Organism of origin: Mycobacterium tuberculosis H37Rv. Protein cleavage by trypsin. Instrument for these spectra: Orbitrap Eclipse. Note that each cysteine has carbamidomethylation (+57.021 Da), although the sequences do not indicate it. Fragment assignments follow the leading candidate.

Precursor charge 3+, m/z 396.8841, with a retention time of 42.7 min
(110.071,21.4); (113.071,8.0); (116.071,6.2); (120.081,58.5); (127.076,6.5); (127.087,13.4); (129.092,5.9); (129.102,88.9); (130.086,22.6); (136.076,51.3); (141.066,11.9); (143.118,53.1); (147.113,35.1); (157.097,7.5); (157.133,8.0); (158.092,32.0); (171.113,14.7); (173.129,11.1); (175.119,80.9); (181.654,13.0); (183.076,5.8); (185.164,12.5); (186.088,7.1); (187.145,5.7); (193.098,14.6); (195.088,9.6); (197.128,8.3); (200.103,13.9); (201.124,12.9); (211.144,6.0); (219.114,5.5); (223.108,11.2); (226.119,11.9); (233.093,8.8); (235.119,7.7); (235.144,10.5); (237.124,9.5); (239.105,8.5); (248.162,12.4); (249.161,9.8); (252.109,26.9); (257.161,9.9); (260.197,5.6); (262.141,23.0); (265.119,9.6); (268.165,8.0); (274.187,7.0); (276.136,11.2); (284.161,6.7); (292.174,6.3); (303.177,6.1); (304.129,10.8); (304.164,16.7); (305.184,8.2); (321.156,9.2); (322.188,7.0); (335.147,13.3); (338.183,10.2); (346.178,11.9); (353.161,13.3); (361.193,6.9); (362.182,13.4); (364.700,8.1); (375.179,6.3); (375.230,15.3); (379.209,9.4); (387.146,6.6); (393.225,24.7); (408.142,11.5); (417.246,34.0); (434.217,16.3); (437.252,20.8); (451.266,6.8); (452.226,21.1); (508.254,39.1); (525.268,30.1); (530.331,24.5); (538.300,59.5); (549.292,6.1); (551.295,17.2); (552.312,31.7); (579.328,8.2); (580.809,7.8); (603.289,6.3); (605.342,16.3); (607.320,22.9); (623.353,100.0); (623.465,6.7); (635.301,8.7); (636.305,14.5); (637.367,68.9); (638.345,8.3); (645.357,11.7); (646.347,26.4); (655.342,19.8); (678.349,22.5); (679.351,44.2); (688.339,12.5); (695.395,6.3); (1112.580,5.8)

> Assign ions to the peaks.
y1 147.113 | y2 248.162 | y3 305.184 | y5 525.268 | y6 638.345 | b2 252.109 | b3 353.161 | b4 452.226 | b5 551.295 | y1-H2O 129.102 | y1-NH3 130.086 | y2-NH3^2 116.071 | b3-H2O 335.147 | b4-H2O 434.217 | imm. H 110.071 | imm. Y 136.076

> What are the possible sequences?
  NHTVVIGYGTK	99%